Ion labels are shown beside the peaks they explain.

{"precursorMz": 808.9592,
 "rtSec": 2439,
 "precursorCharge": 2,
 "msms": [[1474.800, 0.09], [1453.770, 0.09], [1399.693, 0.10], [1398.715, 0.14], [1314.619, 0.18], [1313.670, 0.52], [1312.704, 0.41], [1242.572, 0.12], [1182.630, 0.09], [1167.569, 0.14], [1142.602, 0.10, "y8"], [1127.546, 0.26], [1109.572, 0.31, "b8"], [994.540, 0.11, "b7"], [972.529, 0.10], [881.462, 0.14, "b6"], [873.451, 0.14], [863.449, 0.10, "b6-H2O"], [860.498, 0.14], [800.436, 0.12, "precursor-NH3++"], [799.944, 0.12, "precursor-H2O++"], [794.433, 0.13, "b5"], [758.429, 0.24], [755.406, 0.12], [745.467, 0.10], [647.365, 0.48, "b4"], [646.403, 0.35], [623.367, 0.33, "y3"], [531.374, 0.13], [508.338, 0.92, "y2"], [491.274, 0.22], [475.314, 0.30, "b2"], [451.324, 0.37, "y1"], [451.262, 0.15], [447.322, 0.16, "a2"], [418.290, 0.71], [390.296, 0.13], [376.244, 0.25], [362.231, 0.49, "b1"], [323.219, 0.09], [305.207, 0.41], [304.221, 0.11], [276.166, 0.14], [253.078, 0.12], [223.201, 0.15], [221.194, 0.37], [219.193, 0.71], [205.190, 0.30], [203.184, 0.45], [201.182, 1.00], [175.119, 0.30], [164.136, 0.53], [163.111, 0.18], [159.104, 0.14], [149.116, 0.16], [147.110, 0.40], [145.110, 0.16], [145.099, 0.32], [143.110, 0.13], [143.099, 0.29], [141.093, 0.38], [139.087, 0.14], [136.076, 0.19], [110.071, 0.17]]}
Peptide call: (itraq8)-GIGDFSLN(deam)GK(itraq8) - 0.99
PTMs: an iTRAQ 8-plex tag on the N-terminus, deamidation on N8 and an iTRAQ 8-plex tag on K10; Precursor error: +0.5 ppm; Share of listed intensity explained: 25%; Bond coverage: 8 of 9; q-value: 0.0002; Taxon: Penaeus vannamei; Observed mass: 1615.904 Da

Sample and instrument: Taxonomy: Penaeus vannamei. Conditions of this sample: material: hepatopancreas; treatment: white spot syndrome virus infection; time: 12 h post infection. The enzyme used for digestion was trypsin. Tandem mass spectra were obtained on Q Exactive HF.